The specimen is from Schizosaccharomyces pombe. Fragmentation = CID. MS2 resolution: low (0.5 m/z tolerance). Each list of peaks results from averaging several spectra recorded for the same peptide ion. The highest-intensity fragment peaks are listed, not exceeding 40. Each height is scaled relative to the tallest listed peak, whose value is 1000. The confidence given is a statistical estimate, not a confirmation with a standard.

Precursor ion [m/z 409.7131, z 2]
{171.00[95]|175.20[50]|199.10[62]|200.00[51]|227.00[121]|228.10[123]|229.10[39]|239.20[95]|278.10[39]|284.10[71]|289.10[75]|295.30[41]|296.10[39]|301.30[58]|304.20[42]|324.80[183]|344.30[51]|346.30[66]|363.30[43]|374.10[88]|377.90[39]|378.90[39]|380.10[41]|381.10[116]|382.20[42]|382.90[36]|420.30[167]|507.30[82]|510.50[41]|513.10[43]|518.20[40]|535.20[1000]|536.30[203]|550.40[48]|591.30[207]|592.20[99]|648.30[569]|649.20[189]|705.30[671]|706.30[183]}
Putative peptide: IGIDMNR
Assignment confidence: confident, 99%
Modifications: none
Monoisotopic mass: 817.4116 Da
Explained intensity: 69%
Taxon: Schizosaccharomyces pombe
Order not shown by the fragments: none
Marked peaks:
b2	171.00
y1	175.20
b3	284.10
y2	289.10
y5++	324.80
b4-H2O	381.10
b4-H2O 13C	382.20
y3	420.30
y4-NH3	518.20
y4	535.20
y4 13C	536.30
y5	648.30
y5 13C	649.20
y6	705.30
y6 13C	706.30